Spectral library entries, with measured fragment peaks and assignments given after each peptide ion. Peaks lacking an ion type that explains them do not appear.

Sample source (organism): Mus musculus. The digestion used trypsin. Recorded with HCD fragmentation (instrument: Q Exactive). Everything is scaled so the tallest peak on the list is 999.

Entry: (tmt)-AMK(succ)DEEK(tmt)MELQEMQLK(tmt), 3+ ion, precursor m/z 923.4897
	230.170: 999 <intact tag>
	376.276: 592 <y1>
	489.360: 292 <y2>
	775.386: 192 <b4>
	301.207: 180 <b1>
	617.419: 122 <y3>
	748.459: 118 <y4>
	825.911: 112 <b9++>
	273.213: 102 <a1>
	432.248: 98 <b2>
	877.505: 92 <y5>
	1011.508: 81 <b12++ isotope>
	946.984: 76 <b11++ isotope>
	988.538: 65 <y6-NH3>
	1005.563: 59 <y6>
	695.869: 58 <b7++>
	882.955: 55 <b10++ isotope>
	1011.005: 48 <b12++>
	660.359: 46 <b3>
	904.424: 44 <b5>
	882.449: 39 <b10++>
	1033.476: 37 <b6>
	946.480: 36 <b11++>
	600.393: 35 <y3-NH3>
	747.391: 35 <a4>
	917.816: 34 <precursor-NH3+++>
	876.435: 34 <a5>
	761.896: 33 <b8++ isotope>
	404.254: 32 <a2>
	860.488: 31 <y5-H2O isotope>
	859.490: 29 <y5-H2O>
	761.388: 28 <b8++>
	997.535: 27 <y12++>
	101.071: 26 <Imm-Q>
	616.351: 24 <int(EEK(tmt))>
	632.366: 22 <a3>
	258.109: 22 <int(QE)>
Conf.: high

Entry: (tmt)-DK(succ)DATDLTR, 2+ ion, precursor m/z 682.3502
	230.170: 999 <intact tag>
	175.119: 839 <y1>
	389.251: 543 <y3>
	345.197: 449 <b1>
	975.448: 440 <b6>
	688.336: 421 <b3>
	676.365: 407 <y6>
	573.308: 219 <b2>
	158.092: 199 <y1-NH3>
	860.420: 138 <b5>
	112.087: 99 <Imm-R-NH3>
	259.140: 79 <y2-NH3>
	791.391: 77 <y7>
	276.168: 64 <y2>
Conf.: high